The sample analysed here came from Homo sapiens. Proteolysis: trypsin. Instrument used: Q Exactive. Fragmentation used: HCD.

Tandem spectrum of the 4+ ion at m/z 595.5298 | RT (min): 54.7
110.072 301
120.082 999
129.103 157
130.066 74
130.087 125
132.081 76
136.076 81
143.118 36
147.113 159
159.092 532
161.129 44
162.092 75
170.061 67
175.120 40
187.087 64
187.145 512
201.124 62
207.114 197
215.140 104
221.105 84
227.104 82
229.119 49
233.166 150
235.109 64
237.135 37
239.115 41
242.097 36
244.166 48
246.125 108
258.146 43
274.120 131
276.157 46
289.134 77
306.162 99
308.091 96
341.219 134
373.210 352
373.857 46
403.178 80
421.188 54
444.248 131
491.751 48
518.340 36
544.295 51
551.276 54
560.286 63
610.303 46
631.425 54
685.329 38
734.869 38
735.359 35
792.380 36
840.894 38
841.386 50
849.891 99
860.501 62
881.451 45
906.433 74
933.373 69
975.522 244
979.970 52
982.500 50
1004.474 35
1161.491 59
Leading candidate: FSWFIDDVEVHTAQTHAPEK plus a sodium ion in place of a proton (+21.982 Da), site not determined (strong, 90%)
Observed mass: 2378.090 Da
Peak labels:
m/z 120.082: immonium F
m/z 159.092: immonium W
m/z 373.210: y3
m/z 110.072: immonium H
m/z 207.114: a2
m/z 147.113: y1
m/z 129.103: y1-H2O
m/z 444.248: y4
m/z 274.120: SW internal
m/z 130.087: y1-NH3
m/z 246.125: SW-CO internal
m/z 849.891: y15++
m/z 221.105: HT-H2O internal
m/z 227.104: PE internal
m/z 403.178: b3-H2O
m/z 906.433: y16++
m/z 933.373: b7
m/z 235.109: b2
m/z 560.286: y10++
m/z 201.124: ID-CO internal
m/z 1161.491: b9
m/z 551.276: y10-H2O++
m/z 421.188: b3
m/z 979.970: y17++
m/z 982.500: y9
m/z 841.386: y15-NH3++
m/z 229.119: ID internal
m/z 491.751: y9++
m/z 276.157: y2
m/z 373.857: y10+++
m/z 881.451: y8
m/z 258.146: y2-H2O
m/z 239.115: HT internal
m/z 840.894: y15-H2O++
m/z 237.135: VH internal
m/z 792.380: y14++